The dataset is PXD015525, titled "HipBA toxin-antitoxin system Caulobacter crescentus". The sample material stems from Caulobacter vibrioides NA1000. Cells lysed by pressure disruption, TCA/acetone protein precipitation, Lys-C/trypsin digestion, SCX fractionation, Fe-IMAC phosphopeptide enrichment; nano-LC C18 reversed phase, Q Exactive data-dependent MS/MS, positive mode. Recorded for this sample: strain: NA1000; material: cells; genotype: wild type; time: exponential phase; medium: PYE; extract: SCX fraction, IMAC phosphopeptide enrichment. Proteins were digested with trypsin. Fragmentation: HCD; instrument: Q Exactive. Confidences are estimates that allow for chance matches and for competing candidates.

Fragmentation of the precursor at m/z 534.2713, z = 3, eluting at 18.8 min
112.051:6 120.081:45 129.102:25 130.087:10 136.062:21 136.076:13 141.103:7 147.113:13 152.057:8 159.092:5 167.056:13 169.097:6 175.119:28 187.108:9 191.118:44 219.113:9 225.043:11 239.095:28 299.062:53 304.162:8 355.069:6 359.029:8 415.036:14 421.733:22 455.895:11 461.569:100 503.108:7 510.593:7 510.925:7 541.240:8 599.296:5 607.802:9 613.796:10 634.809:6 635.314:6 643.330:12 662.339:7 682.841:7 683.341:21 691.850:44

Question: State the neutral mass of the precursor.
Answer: Result 1599.792 Da; calc: (m/z − 1.00728) × 3.

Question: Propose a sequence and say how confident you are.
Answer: AFPAWADRPREER
Conf.: 0.99

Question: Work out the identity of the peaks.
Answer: y1 (175.119); y2 (304.162); y6(2+) (421.733); y9(2+) (607.802); y11(2+) (691.850); y11(3+) (461.569); y12(3+) (510.593); b2 (219.113); y9-17(2+) (599.296); y10-17(2+) (634.809); y11-18(2+) (682.841); y11-17(2+) (683.341); a2 (191.118); internal-PAWAD (541.240); immonium F (120.081); immonium W (159.092); y12(3+) isotope (510.925); y10-17(2+) isotope (635.314)